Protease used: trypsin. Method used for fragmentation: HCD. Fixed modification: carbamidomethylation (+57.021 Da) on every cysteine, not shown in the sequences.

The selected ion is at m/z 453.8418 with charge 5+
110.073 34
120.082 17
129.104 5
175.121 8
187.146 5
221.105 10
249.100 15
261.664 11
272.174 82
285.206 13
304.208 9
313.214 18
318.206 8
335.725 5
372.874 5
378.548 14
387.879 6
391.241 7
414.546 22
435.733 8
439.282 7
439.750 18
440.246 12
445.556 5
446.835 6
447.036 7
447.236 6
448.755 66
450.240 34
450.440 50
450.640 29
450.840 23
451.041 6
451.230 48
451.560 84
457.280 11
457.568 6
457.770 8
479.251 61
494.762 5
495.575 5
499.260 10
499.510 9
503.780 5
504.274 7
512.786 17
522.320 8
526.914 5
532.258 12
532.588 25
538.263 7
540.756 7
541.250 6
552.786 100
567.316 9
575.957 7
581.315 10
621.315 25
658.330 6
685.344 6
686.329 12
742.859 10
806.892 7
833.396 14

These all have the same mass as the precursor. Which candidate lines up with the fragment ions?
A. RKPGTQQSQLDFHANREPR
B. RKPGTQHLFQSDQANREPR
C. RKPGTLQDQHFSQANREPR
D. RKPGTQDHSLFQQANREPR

RKPGTLQDQHFSQANREPR, option C.

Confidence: 0.99
Interpreted peaks:
imm. H: 110.073
imm. F: 120.082
y1: 175.121
b5-H2O 2+: 261.664
y2: 272.174
b2: 285.206
b6-H2O 2+: 318.206
b10 3+: 387.879
b7 2+: 391.241
y10 3+: 414.546
y7 2+: 435.733
b4: 439.282
b8-H2O 2+: 439.750
b8-NH3 2+: 440.246
b8 2+: 448.755
precursor-H2O 5+: 450.240
precursor-NH3 5+: 450.440
precursor-NH3 5+ isotope: 450.640
precursor-NH3 5+ 2nd isotope: 450.840
precursor-NH3 5+ 3rd isotope: 451.041
y8 2+: 479.251
y12 3+: 495.575
b9-H2O 2+: 503.780
b9-NH3 2+: 504.274
b9 2+: 512.786
b5-H2O: 522.320
y13 3+: 538.263
y9 2+: 552.786
y14 3+: 575.957
b10 2+: 581.315
y10 2+: 621.315
y11 2+: 685.344
y12 2+: 742.859
y13 2+: 806.892